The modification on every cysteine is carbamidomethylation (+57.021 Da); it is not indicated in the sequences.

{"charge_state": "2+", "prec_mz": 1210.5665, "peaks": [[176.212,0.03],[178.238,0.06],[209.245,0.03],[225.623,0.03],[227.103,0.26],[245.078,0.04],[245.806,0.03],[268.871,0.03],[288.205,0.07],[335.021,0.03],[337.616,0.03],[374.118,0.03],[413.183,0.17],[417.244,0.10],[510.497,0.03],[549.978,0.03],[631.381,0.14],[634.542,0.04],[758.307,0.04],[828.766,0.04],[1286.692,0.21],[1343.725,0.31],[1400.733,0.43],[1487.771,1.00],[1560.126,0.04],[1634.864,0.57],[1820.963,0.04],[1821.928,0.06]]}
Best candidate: EDEPEWFSGGPTSQLETIELR
P(correct): 0.99
Next best: none found
Modifications: none
Error: +0.2 ppm
Explained intensity: 85%
Bonds covered: 10 of 20
Order not fixed by the main ion series: E1-D2, P4-W6, P11-E16, T17-I18, L20-R21
Identified fragments: internal EP 227.103 | b2+ 245.078 | y2+ 288.205 | b3+ 374.118 | internal PEW 413.183 | y3+ 417.244 | y5+ 631.381 | y11+ 1286.692 | y12+ 1343.725 | y13+ 1400.733 | y14+ 1487.771 | y15+ 1634.864

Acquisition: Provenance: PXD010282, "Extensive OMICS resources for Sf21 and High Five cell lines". The study covers Spodoptera frugiperda and Trichoplusia ni. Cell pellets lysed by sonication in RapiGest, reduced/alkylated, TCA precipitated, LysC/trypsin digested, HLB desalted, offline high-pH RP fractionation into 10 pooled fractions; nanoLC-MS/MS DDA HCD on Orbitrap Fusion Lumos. Recorded for this sample: strain: High Five; material: cells; extract: tryptic peptides, high pH reversed-phase prefractionated; method: MaxQuant Andromeda peak list, HCD FTMS. Digestion: trypsin. Fragments with a clear isotope pattern were recalculated as singly charged ions.